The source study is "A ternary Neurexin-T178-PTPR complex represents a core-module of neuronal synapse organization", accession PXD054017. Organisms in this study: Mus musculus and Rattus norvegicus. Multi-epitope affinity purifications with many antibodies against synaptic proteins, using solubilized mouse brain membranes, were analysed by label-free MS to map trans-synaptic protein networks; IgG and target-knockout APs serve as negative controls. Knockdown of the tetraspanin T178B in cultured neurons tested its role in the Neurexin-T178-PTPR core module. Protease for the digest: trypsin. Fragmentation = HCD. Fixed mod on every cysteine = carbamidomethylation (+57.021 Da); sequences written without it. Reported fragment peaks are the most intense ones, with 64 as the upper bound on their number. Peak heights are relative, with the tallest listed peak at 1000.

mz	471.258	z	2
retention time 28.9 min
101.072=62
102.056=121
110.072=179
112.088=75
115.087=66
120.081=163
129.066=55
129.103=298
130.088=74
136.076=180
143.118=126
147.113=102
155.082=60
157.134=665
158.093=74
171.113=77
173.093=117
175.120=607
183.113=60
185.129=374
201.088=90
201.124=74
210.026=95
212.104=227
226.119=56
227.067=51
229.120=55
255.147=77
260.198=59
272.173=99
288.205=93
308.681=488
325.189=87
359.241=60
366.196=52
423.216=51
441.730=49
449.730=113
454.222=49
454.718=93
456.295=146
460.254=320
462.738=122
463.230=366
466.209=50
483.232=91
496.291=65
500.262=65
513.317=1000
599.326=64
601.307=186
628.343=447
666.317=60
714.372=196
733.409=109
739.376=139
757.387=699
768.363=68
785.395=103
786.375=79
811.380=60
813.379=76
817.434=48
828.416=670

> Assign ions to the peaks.
175.120 y1
288.205 y2
359.241 y3
456.295 y4
513.317 y5
628.343 y6
757.387 y7
185.129 b2
158.093 y1-NH3
496.291 y5-NH3
739.376 y7-H2O
157.134 a2
155.082 int(GP)
173.093 int(AE-CO)
201.088 int(AE)
226.119 int(GPA)
102.056 immonium E
112.088 immonium R-NH3

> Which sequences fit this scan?
LAEDGPAIR [99%]

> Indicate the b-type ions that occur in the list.
b2.

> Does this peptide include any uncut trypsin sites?
Count: 0.